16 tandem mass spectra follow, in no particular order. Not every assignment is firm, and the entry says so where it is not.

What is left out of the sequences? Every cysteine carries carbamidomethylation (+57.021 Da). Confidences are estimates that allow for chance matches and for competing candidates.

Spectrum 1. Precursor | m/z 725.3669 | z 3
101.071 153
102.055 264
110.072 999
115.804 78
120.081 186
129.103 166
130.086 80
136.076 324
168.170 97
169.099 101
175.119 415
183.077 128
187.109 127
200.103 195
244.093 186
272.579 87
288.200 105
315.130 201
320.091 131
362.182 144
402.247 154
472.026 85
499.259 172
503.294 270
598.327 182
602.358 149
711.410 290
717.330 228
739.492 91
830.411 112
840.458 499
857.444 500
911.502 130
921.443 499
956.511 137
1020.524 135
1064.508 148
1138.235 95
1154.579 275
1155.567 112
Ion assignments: 175.119 (y1 +R), 288.200 (y2 +L), 402.247 (y3 +N), 503.294 (y4 +T), 602.358 (y5 +V), 921.443 (y8 +GDM(ox)), 1020.524 (y9 +V), 499.259 (b4), 598.327 (b5 +V), 711.410 (b6 +L), 840.458 (b7 +E), 911.502 (b8 +A), 1154.579 (b10 +QD), 857.444 (y8-CH4SO), 956.511 (y9-CH4SO), 315.130 (int(AQD)), 320.091 (int(GDM(ox))), 101.071 (Imm-Q), 102.055 (Imm-E)
Proposed peptide: LRNDVLEAQDVGDM(ox)VTNLR
Reliability: very high
Formula: C89H152N28O33S
Precursor mass error: -0.4 ppm
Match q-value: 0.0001
Residues whose order the peaks leave open: L1-D4, Q9-D10, G12-M14

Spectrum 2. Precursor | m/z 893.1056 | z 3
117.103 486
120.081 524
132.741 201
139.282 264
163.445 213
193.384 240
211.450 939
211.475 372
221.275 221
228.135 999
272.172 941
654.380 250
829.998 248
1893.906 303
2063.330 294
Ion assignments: 272.172 (y2 +PR), 228.135 (b2 +VQ), 120.081 (Imm-F)
Proposed peptide: VQIEDAIAADQIFTTLM(ox)GDEVEPR
Reliability: low

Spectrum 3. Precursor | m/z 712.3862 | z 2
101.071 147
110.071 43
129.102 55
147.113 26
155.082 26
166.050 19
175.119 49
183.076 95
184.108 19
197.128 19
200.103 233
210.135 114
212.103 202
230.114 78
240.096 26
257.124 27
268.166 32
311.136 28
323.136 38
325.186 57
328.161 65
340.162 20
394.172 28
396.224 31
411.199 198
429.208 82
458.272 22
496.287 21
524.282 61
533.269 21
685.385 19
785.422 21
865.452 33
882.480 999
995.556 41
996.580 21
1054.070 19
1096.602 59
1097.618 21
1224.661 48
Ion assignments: 175.119 (y1 +R), 458.272 (y4 +SPV), 785.422 (y8), 882.480 (y9 +P), 995.556 (y10 +I), 1096.602 (y11 +T), 1224.661 (y12 +Q), 200.103 (b2 +AQ), 328.161 (b3 +Q), 429.208 (b4 +T), 865.452 (y9-NH3), 183.076 (b2-NH3), 311.136 (b3-NH3), 411.199 (b4-H2O), 524.282 (b5-H2O), 155.082 (int(PG)), 197.128 (int(PV)), 212.103 (int(PGG)), 230.114 (int(QT)), 257.124 (int(QQ)), 268.166 (int(IPG)), 325.186 (int(IPGG)), 101.071 (Imm-Q)
Proposed peptide: AQQTIPGGVNSPVR
Reliability: very high
Formula: C60H102N20O20
Precursor mass error: -0.1 ppm
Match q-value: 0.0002
Residues whose order the peaks leave open: A1-Q2, G7-N10, S11-V13

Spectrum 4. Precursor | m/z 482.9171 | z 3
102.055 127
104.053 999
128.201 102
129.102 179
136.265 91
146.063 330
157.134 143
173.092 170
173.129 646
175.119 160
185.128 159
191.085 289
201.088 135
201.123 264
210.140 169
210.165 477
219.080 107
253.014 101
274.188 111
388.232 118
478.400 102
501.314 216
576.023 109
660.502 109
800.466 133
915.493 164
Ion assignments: 175.119 (y1 +R), 274.188 (y2 +V), 388.232 (y3 +N), 501.314 (y4 +L), 915.493 (y8), 219.080 (b2 +MS), 191.085 (a2), 157.134 (int(LA-CO)), 173.092 (int(AE-CO)), 173.129 (int(SL-CO)), 185.128 (int(LA)), 201.088 (int(AE)), 201.123 (int(SL)), 102.055 (Imm-E), 104.053 (Imm-M)
Proposed peptide: MSLAEDGNKLNVR
Reliability: very high
Formula: C59H103N19O21S
Precursor mass error: -0.1 ppm
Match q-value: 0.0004
Residues whose order the peaks leave open: M1-S2, L3-E5, D6-K9

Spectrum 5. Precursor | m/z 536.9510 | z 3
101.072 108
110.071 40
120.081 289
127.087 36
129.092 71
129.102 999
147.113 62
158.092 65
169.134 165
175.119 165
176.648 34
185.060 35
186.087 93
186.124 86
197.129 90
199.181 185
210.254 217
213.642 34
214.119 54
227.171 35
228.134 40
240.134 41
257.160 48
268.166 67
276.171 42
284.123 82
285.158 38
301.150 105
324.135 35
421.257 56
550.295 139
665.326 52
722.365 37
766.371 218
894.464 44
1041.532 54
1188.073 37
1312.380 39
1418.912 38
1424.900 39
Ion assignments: 175.119 (y1 +R), 421.257 (y3 +FV), 550.295 (y4 +E), 665.326 (y5 +D), 766.371 (y6 +T), 894.464 (y7 +K), 1041.532 (y8 +F), 186.124 (b2 +KG), 301.150 (b3 +D), 158.092 (y1-NH3), 257.160 (y2-NH3), 284.123 (b3-NH3), 240.134 (b5-H2O²⁺), 268.166 (int(PVA)), 120.081 (Imm-F)
Proposed peptide: KGDPVAFKTDEFVR
Reliability: very high
Formula: C73H113N19O22
Precursor mass error: +0.3 ppm
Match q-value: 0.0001
Residues whose order the peaks leave open: K1-G2, P4-A6, F12-V13

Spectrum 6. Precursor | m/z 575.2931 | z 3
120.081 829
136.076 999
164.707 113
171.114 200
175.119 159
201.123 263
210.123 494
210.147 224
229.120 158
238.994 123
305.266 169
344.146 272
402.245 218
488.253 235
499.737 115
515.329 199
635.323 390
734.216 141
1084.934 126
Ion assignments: 175.119 (y1 +R), 488.253 (y4 +ANQ), 635.323 (y5 +F), 229.120 (b2 +LD), 344.146 (b3 +D), 201.123 (a2), 171.114 (int(VA)), 120.081 (Imm-F), 136.076 (Imm-Y)
Proposed peptide: LDDIVAAYDLFANQR
Reliability: high
Formula: C77H118N20O25
Precursor mass error: -0.1 ppm
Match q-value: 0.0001
Residues whose order the peaks leave open: L1-D2, I4-L10, A12-Q14

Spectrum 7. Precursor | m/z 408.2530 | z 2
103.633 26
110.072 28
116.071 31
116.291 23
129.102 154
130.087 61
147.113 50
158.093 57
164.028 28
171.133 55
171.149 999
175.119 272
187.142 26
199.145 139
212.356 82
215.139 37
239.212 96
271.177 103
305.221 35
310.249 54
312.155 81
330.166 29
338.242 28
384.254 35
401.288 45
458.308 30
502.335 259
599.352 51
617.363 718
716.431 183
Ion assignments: 175.119 (y1 +R), 401.288 (y3 +LL), 502.335 (y4 +T), 617.363 (y5 +D), 716.431 (y6 +V), 199.145 (b2 +VV), 158.093 (y1-NH3), 271.177 (y2-NH3), 599.352 (y5-H2O), 171.149 (a2), 187.142 (int(TL-CO)), 215.139 (int(TL)), 312.155 (int(DTL-H2O)), 330.166 (int(DTL))
Proposed peptide: VVDTLLR
Reliability: very high
Formula: C36H66N10O11
Precursor mass error: +0.2 ppm
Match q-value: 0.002
Residues whose order the peaks leave open: none

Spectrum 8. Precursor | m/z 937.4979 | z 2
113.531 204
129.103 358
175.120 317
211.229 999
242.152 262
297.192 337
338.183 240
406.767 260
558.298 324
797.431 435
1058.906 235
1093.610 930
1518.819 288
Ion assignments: 175.120 (y1 +R), 558.298 (y6), 797.431 (y9 +PAA), 1093.610 (y12 +PAK), 1518.819 (y17), 242.152 (b2 +QL), 338.183 (b3-H2O), 297.192 (int(PAK))
Proposed peptide: QLNPDAAAPAKPAAPAGTGR
Reliability: high
Formula: C80H132N26O26
Precursor mass error: +0.3 ppm
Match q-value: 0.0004
Residues whose order the peaks leave open: Q1-L2, P4-A8, P9-K11, P12-A14, P15-G19

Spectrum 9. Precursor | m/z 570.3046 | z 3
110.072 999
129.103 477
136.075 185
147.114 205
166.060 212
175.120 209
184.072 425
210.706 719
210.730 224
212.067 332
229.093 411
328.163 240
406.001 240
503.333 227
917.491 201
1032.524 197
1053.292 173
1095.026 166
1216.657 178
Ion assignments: 175.120 (y1 +R), 503.333 (y4 +SLK), 917.491 (y8), 1032.524 (y9 +D), 229.093 (b2 +NN), 328.163 (b3 +V), 212.067 (b2-NH3), 110.072 (Imm-H)
Proposed peptide: NNVVIHDGELDSLKR
Reliability: high
Formula: C72H121N23O25
Precursor mass error: +0.9 ppm
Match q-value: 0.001
Residues whose order the peaks leave open: V4-H6, G8-D11, S12-K14

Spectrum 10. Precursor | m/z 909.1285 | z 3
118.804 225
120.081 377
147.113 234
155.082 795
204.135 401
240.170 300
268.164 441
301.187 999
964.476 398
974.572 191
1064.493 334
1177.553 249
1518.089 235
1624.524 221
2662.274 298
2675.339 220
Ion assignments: 147.113 (y1 +K), 204.135 (y2 +G), 301.187 (y3 +P), 964.476 (y9), 1064.493 (b9), 155.082 (int(PG)), 268.164 (int(IPG)), 120.081 (Imm-F)
Proposed peptide: VDTEKFETNIPGIFAVGDINTYPGK
Reliability: high
Formula: C124H189N29O40
Precursor mass error: -0.4 ppm
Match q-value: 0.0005
Residues whose order the peaks leave open: V1-N9, I10-V16, G17-Y22

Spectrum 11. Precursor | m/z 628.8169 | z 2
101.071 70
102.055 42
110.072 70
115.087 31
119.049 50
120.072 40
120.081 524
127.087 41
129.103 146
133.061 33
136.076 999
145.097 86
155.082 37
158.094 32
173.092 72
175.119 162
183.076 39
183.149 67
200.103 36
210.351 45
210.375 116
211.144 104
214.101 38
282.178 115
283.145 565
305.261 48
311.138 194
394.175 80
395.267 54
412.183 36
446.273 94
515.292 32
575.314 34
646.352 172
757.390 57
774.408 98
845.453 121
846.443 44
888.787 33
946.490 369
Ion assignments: 175.119 (y1 +R), 446.273 (y4 +GTL), 575.314 (y5 +E), 646.352 (y6 +A), 774.408 (y7 +Q), 845.453 (y8 +A), 946.490 (y9 +T), 311.138 (b2 +YF), 412.183 (b3 +T), 158.094 (y1-NH3), 757.390 (y7-NH3), 394.175 (b3-H2O), 283.145 (a2), 145.097 (int(TA-CO)), 155.082 (int(TA-H2O)), 173.092 (int(TA)), 200.103 (int(AQ)), 101.071 (Imm-Q), 102.055 (Imm-E), 120.081 (Imm-F), 136.076 (Imm-Y)
Proposed peptide: YFTAQAEGTLR
Reliability: very high
Formula: C56H85N15O18
Precursor mass error: -0.4 ppm
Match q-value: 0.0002
Residues whose order the peaks leave open: Y1-F2, G8-L10

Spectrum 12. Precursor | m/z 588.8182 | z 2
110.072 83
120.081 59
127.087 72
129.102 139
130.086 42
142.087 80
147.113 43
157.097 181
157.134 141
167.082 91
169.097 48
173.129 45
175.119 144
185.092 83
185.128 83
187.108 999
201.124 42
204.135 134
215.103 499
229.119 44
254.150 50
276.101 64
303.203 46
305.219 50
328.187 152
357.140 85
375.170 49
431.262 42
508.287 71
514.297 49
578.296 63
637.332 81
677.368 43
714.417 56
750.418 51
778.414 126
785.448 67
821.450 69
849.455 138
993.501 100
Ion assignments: 147.113 (y1 +K), 204.135 (y2 +G), 303.203 (y3 +V), 431.262 (y4 +Q), 578.296 (y5 +M(ox)), 677.368 (y6 +V), 778.414 (y7 +T), 849.455 (y8 +A), 215.103 (b2 +DV), 328.187 (b3 +L), 129.102 (y1-H2O), 130.086 (y1-NH3), 514.297 (y5-CH4SO), 714.417 (y7-CH4SO), 785.448 (y8-CH4SO), 187.108 (a2), 157.097 (int(VG)), 157.134 (int(LA-CO)), 173.129 (int(TV-CO)), 185.128 (int(LA)), 201.124 (int(TV)), 276.101 (int(M(ox)Q)), 375.170 (int(VM(ox)Q))
Proposed peptide: DVLATVM(ox)QVGK
Reliability: very high
Formula: C50H89N13O17S
Precursor mass error: -0.1 ppm
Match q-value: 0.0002
Residues whose order the peaks leave open: D1-V2

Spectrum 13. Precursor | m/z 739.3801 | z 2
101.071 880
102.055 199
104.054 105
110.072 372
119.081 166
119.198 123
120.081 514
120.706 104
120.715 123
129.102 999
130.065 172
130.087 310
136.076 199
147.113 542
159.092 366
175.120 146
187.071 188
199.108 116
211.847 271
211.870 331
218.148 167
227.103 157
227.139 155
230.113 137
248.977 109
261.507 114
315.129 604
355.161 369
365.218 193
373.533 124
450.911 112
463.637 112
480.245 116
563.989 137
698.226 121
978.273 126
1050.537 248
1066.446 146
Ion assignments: 147.113 (y1 +K), 218.148 (y2 +A), 365.218 (y3 +F), 480.245 (y4 +D), 1050.537 (y9), 187.071 (b2 +AD), 315.129 (b3 +Q), 129.102 (y1-H2O), 130.087 (y1-NH3), 101.071 (Imm-Q), 102.055 (Imm-E), 120.081 (Imm-F)
Proposed peptide: ADQIKAEIEDFAK
Reliability: very high
Formula: C65H104N16O23
Precursor mass error: -0.3 ppm
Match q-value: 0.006
Residues whose order the peaks leave open: A1-D2, K5-E9

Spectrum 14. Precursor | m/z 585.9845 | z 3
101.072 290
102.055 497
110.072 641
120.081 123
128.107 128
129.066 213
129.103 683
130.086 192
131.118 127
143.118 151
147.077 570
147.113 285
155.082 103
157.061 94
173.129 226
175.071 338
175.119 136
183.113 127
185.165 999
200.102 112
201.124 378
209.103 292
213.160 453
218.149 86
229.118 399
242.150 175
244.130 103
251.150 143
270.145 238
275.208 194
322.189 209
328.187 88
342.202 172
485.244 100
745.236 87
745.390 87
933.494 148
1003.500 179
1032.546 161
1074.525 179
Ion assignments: 147.113 (y1 +K), 485.244 (y4 +NSH), 745.390 (y6 +LF), 1003.500 (y9 +SGN), 1074.525 (y10 +A), 213.160 (b2 +IV), 342.202 (b3 +E), 129.103 (y1-H2O), 130.086 (y1-NH3), 185.165 (a2), 328.187 (int(VEV)), 101.072 (Imm-Q), 102.055 (Imm-E), 110.072 (Imm-H), 120.081 (Imm-F)
Proposed peptide: IVEVLQASGNLFNSHK
Reliability: high
Formula: C78H126N22O24
Precursor mass error: +0.1 ppm
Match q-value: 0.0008
Residues whose order the peaks leave open: I1-V2, V4-Q6, S8-N10, L11-F12, N13-H15

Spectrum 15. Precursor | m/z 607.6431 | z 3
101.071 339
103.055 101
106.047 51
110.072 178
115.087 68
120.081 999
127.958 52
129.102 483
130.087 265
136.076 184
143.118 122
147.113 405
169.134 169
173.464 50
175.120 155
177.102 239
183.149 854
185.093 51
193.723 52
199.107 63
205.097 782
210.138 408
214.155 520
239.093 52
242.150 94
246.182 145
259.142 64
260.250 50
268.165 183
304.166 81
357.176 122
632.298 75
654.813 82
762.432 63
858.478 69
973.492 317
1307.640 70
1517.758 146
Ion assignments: 147.113 (y1 +K), 246.182 (y2 +V), 1517.758 (y15), 205.097 (b2 +FG), 304.166 (b3 +V), 129.102 (y1-H2O), 130.087 (y1-NH3), 177.102 (a2), 268.165 (int(PLG)), 110.072 (Imm-H), 120.081 (Imm-F), 136.076 (Imm-Y)
Proposed peptide: FGVPLGFGGPHAGYM(ox)AVK
Reliability: high
Formula: C86H125N21O21S
Precursor mass error: -0.3 ppm
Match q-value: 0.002
Residues whose order the peaks leave open: F1-G2, P4-A16

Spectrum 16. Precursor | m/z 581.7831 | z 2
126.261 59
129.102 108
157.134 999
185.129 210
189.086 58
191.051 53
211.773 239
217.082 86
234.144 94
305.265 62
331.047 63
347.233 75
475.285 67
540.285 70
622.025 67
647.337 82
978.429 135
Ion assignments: 234.144 (y2 +SK), 347.233 (y3 +I), 475.285 (y5 +GA), 647.337 (y7 +GD), 978.429 (y10 +DTD), 185.129 (b2 +AI), 129.102 (y1-H2O), 157.134 (a2), 189.086 (int(DT-CO)), 217.082 (int(DT))
Proposed peptide: AIDTDGDGAISK
Reliability: high
Formula: C47H79N13O21
Precursor mass error: +0.3 ppm
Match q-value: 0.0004
Residues whose order the peaks leave open: A1-I2, D3-D5, G6-D7, G8-A9, S11-K12

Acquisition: The biological material was derived from Cupriavidus necator H16. The protease used was trypsin. MS/MS acquired on Q Exactive HF. Note that fragments of known charge are reported as if singly charged.